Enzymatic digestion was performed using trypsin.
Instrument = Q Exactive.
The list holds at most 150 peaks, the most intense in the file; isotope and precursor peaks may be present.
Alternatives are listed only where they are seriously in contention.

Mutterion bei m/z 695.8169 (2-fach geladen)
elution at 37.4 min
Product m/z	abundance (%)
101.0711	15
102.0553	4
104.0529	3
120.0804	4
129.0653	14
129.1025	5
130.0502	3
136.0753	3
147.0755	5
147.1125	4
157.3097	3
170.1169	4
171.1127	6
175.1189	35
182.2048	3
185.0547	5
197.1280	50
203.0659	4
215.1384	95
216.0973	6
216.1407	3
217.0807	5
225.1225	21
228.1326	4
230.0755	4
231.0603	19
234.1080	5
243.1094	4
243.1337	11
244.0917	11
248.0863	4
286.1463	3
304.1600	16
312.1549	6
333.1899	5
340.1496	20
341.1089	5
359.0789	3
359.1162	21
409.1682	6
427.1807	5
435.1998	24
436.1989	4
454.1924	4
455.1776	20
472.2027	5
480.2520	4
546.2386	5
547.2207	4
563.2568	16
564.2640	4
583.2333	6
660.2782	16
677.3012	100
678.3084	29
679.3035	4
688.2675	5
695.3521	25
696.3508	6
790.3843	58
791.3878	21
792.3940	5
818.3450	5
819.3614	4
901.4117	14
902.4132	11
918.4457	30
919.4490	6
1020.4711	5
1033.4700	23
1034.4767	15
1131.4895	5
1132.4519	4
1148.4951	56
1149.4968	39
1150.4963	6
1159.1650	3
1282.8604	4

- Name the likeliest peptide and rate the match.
  EIDDQINQMER 99%

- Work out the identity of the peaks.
  immonium Q (101.07); a1 (102.06); immonium M (104.05); y1 (175.12); int(DD-CO) (203.07); a2 (215.14); int(DQ-CO) (216.10); a2 13C (216.14); b2-H2O (225.12); int(IN) (228.13); int(DD) (231.06); int(NQ) (243.11); b2 (243.13); int(DQ) (244.09); y2-H2O (286.15); y2 (304.16); b3-H2O (340.15); int(DDQ) (359.12); y3 (435.20); y3 13C (436.20); b4-H2O (455.18); int(IDDQ) (472.20); y4 (563.26); y4 13C (564.26); b5-H2O (583.23); y5-NH3 (660.28); y5 (677.30); y5 13C (678.31); y6 (790.38); y6 13C (791.39); y6 13C2 (792.39); y7-NH3 (901.41); y7-NH3 13C (902.41); y7 (918.45); y7 13C (919.45); y8 (1033.47); y8 13C (1034.48); y9 (1148.50); y9 13C (1149.50); y9 13C2 (1150.50)

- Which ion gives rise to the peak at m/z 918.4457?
  m/z 918.4457 corresponds to y7, i.e. the last 7 residues (QINQMER), charge 1+.

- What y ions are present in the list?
  y1, y2, y3, y4, y5, y6, y7, y8 and y9.